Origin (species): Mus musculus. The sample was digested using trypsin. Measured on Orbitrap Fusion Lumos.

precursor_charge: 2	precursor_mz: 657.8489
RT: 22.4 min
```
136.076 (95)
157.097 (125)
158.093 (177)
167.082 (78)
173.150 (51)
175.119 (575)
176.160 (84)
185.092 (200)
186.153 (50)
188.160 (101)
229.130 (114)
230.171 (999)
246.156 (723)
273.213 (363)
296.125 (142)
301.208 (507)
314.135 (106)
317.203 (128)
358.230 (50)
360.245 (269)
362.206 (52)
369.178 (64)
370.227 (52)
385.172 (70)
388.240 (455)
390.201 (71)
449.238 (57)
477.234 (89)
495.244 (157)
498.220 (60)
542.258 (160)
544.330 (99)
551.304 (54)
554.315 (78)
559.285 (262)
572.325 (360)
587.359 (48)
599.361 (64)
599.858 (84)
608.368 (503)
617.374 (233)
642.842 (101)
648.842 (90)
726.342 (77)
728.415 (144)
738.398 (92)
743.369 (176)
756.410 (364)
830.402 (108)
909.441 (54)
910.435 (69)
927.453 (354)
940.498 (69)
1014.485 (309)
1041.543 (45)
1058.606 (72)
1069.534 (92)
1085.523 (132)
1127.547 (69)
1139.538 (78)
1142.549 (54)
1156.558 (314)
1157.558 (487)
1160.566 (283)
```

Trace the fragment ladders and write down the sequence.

Since the precursor at m/z 657.8489 has charge 2+, its neutral mass is 1313.683 Da.

y series, read from the C-terminus, starting from water plus a proton (19.018):
y1 175.119: +156.101 = R
y2 246.156: +71.037 = A
y 559.285: +313.129 = a gap, not read here
y 743.369: +184.084 = possibly P + S (order not shown)
y 830.402: +87.033 = S
y 927.453: +97.051 = P
y 1014.485: +87.032 = S
Remaining mass between the last y ion and MH+: 300.21 = A with the terminal +229.16

b series from the N-terminal end, starting value H+ (1.007):
b1 301.208: +300.201 = A with the terminal +229.16
b2 388.240: +87.032 = S
b4 572.325: +184.085 = possibly P + S (order not shown)
b6 756.410: +184.085 = possibly P + S (order not shown)
b8 940.498: +184.088 = possibly P + S (order not shown)
b9 1069.534: +129.036 = E
Step from the final b ion to the whole peptide (MH+ - H2O): 227.15 = possibly A + R, or L/I + N, or Q + V (order not shown)

Together the steps give [TMT6plex]-ASPS[184.085 Da][184.088 Da]EAR, with each open stretch written as its mass.

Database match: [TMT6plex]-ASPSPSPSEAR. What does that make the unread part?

184.085 = PS (calculated 184.085)
184.088 = PS (calculated 184.085)
Its calculated mass is 1313.678 Da, and the precursor gives 1313.683.

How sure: secure, 99%
Assignments:
  230.17 whole tag
  246.16 y2
  175.12 y1
  301.21 b1
  388.24 b2
  756.41 b6
  273.21 a1
  572.33 b4
  927.45 y9
  1014.49 y10
  360.25 a2
  559.29 y5
  185.09 internal SP
  158.09 y1-NH3
  743.37 y7
  542.26 y5-NH3
  728.42 a6
  296.13 internal PSE-H2O
  157.10 internal SP-CO
  229.13 y2-NH3
  830.40 y8
  314.14 internal PSE
  544.33 a4
  1069.53 b9
  738.40 b6-H2O
  648.84 prec-H2O^2+
  167.08 internal SP-H2O
  554.32 b4-H2O
  726.34 y7-NH3
  385.17 internal PSEA
  940.50 b8
  910.44 y9-NH3
  369.18 internal SPSP
  498.22 internal PSPSE
  909.44 y9-H2O
  370.23 b2-H2O
  1041.54 a9